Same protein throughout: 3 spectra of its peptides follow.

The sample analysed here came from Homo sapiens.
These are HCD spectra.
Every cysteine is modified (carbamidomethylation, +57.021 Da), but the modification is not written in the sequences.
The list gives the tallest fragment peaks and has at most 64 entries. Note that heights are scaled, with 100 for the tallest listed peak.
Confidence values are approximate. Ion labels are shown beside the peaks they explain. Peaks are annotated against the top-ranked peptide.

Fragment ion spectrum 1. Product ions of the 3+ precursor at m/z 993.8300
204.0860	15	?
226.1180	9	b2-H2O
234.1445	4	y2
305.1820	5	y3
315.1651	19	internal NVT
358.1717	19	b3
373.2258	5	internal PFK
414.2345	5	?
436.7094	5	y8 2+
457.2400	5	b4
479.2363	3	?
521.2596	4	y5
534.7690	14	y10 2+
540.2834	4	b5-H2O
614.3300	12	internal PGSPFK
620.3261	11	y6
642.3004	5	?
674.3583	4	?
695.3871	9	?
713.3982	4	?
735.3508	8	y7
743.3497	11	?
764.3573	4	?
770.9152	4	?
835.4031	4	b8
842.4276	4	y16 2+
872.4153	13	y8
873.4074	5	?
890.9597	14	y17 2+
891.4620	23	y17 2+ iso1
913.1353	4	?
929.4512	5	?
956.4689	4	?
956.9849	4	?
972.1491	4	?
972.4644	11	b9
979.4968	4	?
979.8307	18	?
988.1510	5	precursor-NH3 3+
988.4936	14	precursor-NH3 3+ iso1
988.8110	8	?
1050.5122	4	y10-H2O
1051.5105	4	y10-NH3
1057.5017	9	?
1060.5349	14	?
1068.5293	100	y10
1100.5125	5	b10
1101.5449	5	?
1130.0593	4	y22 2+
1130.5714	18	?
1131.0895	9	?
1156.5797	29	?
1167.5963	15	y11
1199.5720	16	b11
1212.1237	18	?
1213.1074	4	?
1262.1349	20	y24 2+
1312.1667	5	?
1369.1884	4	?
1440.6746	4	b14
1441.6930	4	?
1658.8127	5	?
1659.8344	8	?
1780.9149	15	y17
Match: [Carbamyl]-SLNVTYGGHQVPGSPFKVPVHDVTDASK (0.90)

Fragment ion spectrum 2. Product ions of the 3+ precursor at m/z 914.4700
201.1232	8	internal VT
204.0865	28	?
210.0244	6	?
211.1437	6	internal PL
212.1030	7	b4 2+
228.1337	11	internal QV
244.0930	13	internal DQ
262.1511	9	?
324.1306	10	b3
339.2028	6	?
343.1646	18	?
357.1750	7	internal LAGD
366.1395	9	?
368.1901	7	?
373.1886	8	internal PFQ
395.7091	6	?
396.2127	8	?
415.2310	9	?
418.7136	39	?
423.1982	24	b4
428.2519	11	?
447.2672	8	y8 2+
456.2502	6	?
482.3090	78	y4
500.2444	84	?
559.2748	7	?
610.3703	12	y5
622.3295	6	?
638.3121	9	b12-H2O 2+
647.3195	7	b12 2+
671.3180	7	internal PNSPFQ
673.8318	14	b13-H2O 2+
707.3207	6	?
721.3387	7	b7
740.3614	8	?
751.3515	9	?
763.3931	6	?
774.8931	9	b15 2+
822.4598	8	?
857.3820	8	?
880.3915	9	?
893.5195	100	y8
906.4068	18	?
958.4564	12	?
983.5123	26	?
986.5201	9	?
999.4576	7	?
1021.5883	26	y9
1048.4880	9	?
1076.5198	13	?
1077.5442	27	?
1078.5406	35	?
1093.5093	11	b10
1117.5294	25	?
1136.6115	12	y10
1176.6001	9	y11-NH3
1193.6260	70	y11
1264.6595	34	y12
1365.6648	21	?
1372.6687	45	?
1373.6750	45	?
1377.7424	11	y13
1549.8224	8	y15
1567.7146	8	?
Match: GEHVPNSPFQVTALAGDQPSVQPPLR (0.99)

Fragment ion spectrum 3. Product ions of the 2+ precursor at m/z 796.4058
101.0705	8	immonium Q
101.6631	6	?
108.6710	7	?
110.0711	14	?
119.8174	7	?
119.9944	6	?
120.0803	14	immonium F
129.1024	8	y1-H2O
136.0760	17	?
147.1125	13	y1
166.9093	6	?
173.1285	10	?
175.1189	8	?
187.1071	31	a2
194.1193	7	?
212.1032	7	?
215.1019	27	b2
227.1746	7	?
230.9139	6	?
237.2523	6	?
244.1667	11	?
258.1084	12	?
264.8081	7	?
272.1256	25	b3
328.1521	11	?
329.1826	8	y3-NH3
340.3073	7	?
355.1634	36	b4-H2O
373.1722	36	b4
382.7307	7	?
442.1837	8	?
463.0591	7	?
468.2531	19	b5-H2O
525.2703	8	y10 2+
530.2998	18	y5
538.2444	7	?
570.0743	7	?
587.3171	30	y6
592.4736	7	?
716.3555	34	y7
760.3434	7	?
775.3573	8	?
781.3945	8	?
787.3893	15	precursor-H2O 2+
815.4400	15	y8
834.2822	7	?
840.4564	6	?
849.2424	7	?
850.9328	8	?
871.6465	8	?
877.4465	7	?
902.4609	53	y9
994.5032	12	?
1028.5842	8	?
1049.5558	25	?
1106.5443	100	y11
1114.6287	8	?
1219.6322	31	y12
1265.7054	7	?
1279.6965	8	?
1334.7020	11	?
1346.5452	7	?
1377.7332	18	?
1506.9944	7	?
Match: DVGTLGFSVEGPSQAK (0.99)

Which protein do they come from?
Filamin-A (FLNA, P21333).